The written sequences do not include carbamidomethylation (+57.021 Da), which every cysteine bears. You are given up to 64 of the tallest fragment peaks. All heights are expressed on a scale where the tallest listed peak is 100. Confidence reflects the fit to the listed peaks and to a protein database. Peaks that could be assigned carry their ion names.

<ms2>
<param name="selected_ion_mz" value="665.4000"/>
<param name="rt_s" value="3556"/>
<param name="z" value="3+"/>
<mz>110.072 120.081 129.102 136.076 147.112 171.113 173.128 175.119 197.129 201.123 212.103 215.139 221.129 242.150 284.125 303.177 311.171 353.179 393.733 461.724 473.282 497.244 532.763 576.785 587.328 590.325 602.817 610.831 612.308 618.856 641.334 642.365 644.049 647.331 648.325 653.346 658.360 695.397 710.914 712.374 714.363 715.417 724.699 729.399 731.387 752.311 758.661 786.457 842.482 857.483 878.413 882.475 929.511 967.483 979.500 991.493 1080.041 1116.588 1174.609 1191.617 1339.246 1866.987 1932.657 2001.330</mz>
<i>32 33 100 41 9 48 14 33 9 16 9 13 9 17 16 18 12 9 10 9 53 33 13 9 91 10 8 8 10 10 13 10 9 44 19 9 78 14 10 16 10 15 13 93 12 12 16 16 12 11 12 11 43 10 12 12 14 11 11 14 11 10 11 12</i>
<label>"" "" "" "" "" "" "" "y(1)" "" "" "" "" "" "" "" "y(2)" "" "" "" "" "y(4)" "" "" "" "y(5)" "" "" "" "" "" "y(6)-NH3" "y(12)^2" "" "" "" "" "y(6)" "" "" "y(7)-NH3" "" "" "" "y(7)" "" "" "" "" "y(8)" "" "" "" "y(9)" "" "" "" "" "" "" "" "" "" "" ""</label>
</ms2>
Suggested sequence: (+42.01)-DIKALKQLLSLAANGIQR
ID confidence: 85%
Other contenders: something else (15%)
Mods: acetylation on the N-terminus
Elemental formula: C88H156N26O26
Mass error: +4.9 ppm
Share of listed intensity explained: 35%
Bond coverage: 9 of 17
Protein: Nucleoporin p58/p45 (NUP58, Q9BVL2)
Position in protein: 286-303

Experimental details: The biological source of the sample is Homo sapiens. Peptides were fragmented with HCD.